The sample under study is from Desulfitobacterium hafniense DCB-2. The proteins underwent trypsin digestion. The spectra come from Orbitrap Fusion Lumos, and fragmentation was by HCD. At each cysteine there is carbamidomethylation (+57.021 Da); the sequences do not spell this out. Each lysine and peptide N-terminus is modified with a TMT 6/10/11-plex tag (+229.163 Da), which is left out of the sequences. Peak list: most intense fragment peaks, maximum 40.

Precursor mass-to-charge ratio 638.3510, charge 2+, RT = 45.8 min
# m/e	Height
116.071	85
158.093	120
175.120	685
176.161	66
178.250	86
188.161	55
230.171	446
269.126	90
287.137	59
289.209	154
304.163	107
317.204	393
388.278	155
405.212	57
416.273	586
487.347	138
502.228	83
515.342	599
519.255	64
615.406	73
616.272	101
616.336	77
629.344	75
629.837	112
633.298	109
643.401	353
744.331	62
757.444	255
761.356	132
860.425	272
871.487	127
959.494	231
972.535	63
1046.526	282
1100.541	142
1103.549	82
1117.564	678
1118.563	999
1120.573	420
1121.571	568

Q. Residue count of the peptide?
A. 9 amino acid residues.

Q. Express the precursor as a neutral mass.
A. Result 1274.687 Da; calc: (m/z − 1.00728) × 2.

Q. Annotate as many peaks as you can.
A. y(1) at 175.120 | y(2) at 304.163 | y(3) at 405.212 | y(4) at 519.255 | y(5) at 633.298 | y(6) at 761.356 | y(7) at 860.425 | y(8) at 959.494 | b(1) at 317.204 | b(2) at 416.273 | b(3) at 515.342 | b(4) at 643.401 | b(5) at 757.444 | b(6) at 871.487 | b(7) at 972.535 | y(1)-NH3 at 158.093 | y(2)-NH3 at 287.137 | y(4)-NH3 at 502.228 | y(5)-NH3 at 616.272 | y(6)-NH3 at 744.331 | a(1) at 289.209 | a(2) at 388.278 | a(3) at 487.347 | a(4) at 615.406 | parent-H2O++ at 629.344 | parent-NH3++ at 629.837 | whole tag at 230.171

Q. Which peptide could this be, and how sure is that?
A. SVVQNNTER
Posterior probability: 99%
Lower-ranked matches: n/a

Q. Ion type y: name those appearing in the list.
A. y1, y2, y3, y4, y5, y6, y7 and y8.

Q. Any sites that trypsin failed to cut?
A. Zero.